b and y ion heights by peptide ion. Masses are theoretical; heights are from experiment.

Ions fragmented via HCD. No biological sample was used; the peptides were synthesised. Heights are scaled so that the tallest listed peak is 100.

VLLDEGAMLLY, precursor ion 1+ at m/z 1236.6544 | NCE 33
213.160 31 b2
295.165 9 y2
326.244 16 b3
441.271 25 b4
570.313 18 b5
627.335 17 b6
698.372 100 b7
829.412 100 b8
942.496 26 b9

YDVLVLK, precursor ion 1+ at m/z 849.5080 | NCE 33
147.113 10 y1
260.197 20 y2
279.098 26 b2
359.265 20 y3
378.166 100 b3
472.349 10 y4
491.250 58 b4
571.418 16 y5
590.318 20 b5
686.445 2 y6
703.403 2 b6

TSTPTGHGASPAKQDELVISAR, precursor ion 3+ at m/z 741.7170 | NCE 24
175.119 8 y1
189.087 6 b2
290.135 8 b3
333.188 10 y3
446.272 14 y4
545.341 10 y5
597.299 12 b13²⁺
658.425 12 y6
661.328 14 b14²⁺
663.872 8 y12²⁺
718.842 8 b15²⁺
771.418 20 y15²⁺
783.363 12 b16²⁺
787.467 12 y7
810.374 6 b9
839.947 12 y16²⁺
868.458 10 y17²⁺
889.439 12 b18²⁺
897.406 14 b10
902.494 20 y8
918.982 10 y18²⁺
967.508 100 y19²⁺
1018.032 22 y20²⁺
1030.553 14 y9
1065.496 14 b12

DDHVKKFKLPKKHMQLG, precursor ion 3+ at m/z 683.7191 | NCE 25
368.120 40 b3
467.188 20 b4
469.766 60 y8²⁺
499.775 20 b8²⁺
556.317 100 b9²⁺
791.984 40 y13²⁺
841.519 20 y14²⁺
938.524 60 y8

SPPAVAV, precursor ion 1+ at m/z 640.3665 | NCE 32
185.092 51 b2
189.123 2 y2
282.145 33 b3
288.192 3 y3
353.182 100 b4
452.250 93 b5
456.282 20 y5
523.287 40 b6
553.334 32 y6

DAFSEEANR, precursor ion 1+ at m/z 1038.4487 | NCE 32
175.119 36 y1
289.162 7 y2
334.140 10 b3
360.199 31 y3
489.242 26 y4
550.214 10 b5
618.284 6 y5
923.422 100 y8

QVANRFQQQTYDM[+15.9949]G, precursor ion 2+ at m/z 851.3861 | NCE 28
223.075 71 y2
228.134 29 b2
299.171 8 b3
338.102 100 y3
501.165 51 y4
569.315 20 b5
601.307 13 b10²⁺
602.213 42 y5
716.384 21 b6
730.271 16 y6
740.352 16 b12²⁺
844.442 61 b7
858.330 13 y7
972.501 56 b8
1100.560 74 b9
1201.607 62 b10
1364.671 60 b11
1474.638 28 y12
1479.698 41 b12

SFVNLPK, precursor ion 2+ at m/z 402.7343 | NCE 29
147.113 7 y1
235.108 27 b2
244.166 100 y2
334.176 1 b3
357.250 15 y3
359.218 2 y6²⁺
448.219 1 b4
471.293 22 y4
570.361 75 y5
717.429 6 y6

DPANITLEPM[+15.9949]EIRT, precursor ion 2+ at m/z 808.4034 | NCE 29
213.087 30 b2
276.167 9 y2
284.124 42 b3
389.251 11 y3
398.167 100 b4
511.251 45 b5
518.293 3 y4
612.299 13 b6
665.329 1 y5
725.383 7 b7
750.890 2 y13²⁺
762.381 67 y6
854.425 8 b8
891.424 31 y7
1004.508 31 y8
1105.556 70 y9
1218.640 19 y10
1332.683 11 y11
1403.720 4 y12

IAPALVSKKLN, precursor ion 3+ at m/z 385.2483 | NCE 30
133.061 21 y1
185.128 64 b2
246.145 10 y2
282.181 67 b3
295.187 2 y5²⁺
344.721 11 y6²⁺
353.218 10 b4
374.240 33 y3
401.263 23 y7²⁺
436.782 31 y8²⁺
454.800 5 b9²⁺
485.308 100 y9²⁺
502.335 18 y4
520.827 25 y10²⁺
589.367 62 y5
688.435 49 y6
801.519 38 y7
872.556 25 y8

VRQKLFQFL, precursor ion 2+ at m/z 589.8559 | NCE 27
132.102 13 y1
256.177 13 b2
279.170 63 y2
384.235 9 b3
386.745 11 b6²⁺
407.229 9 y3
450.774 41 b7²⁺
512.330 26 b4
524.309 100 b8²⁺
554.297 7 y4
625.414 47 b5
772.483 67 b6
900.541 85 b7
923.535 6 y7

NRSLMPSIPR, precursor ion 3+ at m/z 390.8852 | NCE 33
175.119 14 y1
271.151 8 b2
272.172 27 y2
285.174 23 y5²⁺
358.183 31 b3
385.256 10 y3
471.267 100 b4
472.288 66 y4
569.341 94 y5
602.308 27 b5
700.381 1 y6
786.393 1 b7